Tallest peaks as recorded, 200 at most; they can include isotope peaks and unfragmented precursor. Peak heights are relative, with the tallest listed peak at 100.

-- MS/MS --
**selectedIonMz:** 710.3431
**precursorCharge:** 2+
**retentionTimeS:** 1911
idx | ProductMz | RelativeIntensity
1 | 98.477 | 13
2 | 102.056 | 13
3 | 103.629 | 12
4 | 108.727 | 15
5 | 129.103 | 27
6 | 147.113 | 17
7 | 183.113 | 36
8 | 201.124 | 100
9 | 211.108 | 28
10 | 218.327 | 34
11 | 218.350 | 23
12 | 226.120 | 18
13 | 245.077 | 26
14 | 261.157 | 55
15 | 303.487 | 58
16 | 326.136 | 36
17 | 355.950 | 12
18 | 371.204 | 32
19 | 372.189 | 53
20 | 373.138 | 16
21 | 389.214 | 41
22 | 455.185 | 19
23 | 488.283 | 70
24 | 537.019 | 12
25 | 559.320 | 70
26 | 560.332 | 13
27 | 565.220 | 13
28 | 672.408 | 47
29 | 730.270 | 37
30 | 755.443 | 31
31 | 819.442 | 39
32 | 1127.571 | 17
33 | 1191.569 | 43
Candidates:
* EVDEQM[+15.9949]LAVQNK	0.99
Calculated monoisotopic mass: 1418.6711 Da
Precursor mass error: +0.4 ppm
Bond coverage: 8 of 11
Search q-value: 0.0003
Measured neutral mass: 1418.672 Da
Residues whose order the peaks leave open: E1-V2, D3-Q5
Identified fragments: a1 = 102.056, y1-H2O = 129.103, y1 = 147.113, a2 = 201.124, b2-H2O = 211.108, int DE = 245.077, y2 = 261.157, b3-H2O = 326.136, y3-H2O = 371.204, y3-NH3 = 372.189, int DEQ = 373.138, y3 = 389.214, y4 = 488.283, y5 = 559.320, y6 = 672.408, b6-H2O = 730.270, y7-CH4SO = 755.443, y7 = 819.442, y10-CH4SO = 1127.571, y10 = 1191.569

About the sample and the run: The specimen is from Drosophila melanogaster. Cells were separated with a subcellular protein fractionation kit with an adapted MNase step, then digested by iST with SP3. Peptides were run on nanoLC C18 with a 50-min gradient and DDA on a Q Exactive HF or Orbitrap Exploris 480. Digestion: trypsin. Fragmentation: HCD; instrument: Q Exactive HF.